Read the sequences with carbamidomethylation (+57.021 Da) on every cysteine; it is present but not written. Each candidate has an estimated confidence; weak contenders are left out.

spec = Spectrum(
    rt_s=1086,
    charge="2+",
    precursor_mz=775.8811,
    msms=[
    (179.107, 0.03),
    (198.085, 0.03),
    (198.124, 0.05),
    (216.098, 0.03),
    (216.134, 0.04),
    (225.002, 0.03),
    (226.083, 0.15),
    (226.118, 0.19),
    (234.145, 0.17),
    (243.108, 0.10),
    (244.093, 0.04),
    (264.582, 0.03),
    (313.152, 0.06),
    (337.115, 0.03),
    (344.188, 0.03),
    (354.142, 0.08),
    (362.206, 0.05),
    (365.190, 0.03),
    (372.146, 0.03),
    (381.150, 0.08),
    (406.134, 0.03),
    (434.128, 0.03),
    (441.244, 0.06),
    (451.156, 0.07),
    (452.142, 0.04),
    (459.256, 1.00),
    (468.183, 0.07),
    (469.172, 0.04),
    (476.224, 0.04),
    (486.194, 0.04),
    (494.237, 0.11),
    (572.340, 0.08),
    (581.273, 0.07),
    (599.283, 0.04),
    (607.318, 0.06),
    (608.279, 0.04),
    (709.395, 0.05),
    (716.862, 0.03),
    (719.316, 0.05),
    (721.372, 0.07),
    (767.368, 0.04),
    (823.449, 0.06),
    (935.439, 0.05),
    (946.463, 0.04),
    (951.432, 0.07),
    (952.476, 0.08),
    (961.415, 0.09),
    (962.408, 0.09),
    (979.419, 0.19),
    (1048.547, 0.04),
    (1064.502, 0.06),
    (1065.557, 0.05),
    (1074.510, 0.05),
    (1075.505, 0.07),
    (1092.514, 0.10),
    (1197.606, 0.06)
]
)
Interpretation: ENQNIENHIPQSK 99%
Molecular formula: C64H103N21O24
Calculated mass: 1549.7485 Da
Intensity explained: 81%
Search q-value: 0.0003
Matched peaks: 198.124 (int. PQ-CO); 216.098 (a2); 216.134 (y2-H2O); 226.083 (b2-H2O); 226.118 (int. PQ); 234.145 (y2); 243.108 (int. NQ); 244.093 (b2); 313.152 (int. PQS); 344.188 (y3-H2O); 354.142 (b3-H2O); 362.206 (y3); 365.190 (int. NHI); 372.146 (b3); 381.150 (int. ENH); 441.244 (y4-H2O); 459.256 (y4); 468.183 (b4-H2O); 469.172 (b4-NH3); 486.194 (b4); 494.237 (int. IENH); 572.340 (y5); 581.273 (b5-H2O); 599.283 (b5); 709.395 (y6); 767.368 (parent-NH3++); 823.449 (y7); 935.439 (y8-NH3); 951.432 (a8); 952.476 (y8); 961.415 (b8-H2O); 962.408 (b8-NH3); 979.419 (b8); 1048.547 (y9-NH3); 1065.557 (y9); 1074.510 (b9-H2O); 1092.514 (b9)

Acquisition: Digestion enzyme: trypsin. The fragments were produced by HCD.